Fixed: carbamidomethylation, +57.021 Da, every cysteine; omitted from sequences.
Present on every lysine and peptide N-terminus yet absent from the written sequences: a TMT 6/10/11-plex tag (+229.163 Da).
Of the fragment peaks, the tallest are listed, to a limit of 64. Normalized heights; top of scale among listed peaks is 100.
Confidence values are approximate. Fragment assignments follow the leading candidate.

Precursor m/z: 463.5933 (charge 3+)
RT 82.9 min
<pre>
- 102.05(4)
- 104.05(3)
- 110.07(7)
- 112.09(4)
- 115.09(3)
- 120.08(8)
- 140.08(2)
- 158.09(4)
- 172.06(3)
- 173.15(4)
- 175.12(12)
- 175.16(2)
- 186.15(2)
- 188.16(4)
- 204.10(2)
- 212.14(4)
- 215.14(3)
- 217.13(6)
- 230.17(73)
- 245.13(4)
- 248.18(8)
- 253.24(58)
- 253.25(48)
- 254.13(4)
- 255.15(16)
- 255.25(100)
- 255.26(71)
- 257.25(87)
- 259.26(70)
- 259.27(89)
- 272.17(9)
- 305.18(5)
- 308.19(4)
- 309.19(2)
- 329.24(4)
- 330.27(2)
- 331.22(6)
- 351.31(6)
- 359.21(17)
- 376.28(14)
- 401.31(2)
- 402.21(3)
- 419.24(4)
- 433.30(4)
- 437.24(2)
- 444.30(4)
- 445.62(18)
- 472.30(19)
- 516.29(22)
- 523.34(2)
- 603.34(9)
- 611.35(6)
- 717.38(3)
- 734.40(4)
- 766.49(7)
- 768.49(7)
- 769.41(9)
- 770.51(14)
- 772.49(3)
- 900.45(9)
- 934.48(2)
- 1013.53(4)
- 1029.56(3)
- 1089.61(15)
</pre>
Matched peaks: y1 +R (175.12), y2 +P (272.17), y3 +F (419.24), y4 +P (516.29), b1 +E (359.21), b2 +L (472.30), b3 +M (603.34), b4 +N (717.38), b5(2+) +R (437.24), y1-NH3 (158.09), y2-NH3 (255.15), y3-NH3 (402.21), y6-NH3 (769.41), y7-NH3 (900.45), y8-NH3 (1013.53), a1 (331.22), a2 (444.30), E immonium (102.05), M immonium (104.05), R-NH3 immonium (112.09), F immonium (120.08), whole tag (230.17)
Candidates, best first:
1) ELMNRPFPR [99%]
Modified residues: only the fixed ones
Formula: C59[13C]4H102N17[15N]O15S
Error: -1.2 ppm
Cleavages seen: 8 of 8
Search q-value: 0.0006
Measured neutral mass: 1387.758 Da
Order not shown by the fragments: none

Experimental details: Sample organism: Mytilus galloprovincialis. The sample: material: oocytes; multiplexed conditions: seawater control, DMSO 1.5 M, ethylene glycol 1.5 M, each cryoprotectant with flash freezing or monitored slow freezing; fraction: 7. Digest: trypsin. The mass spectrometer was LTQ Orbitrap Elite.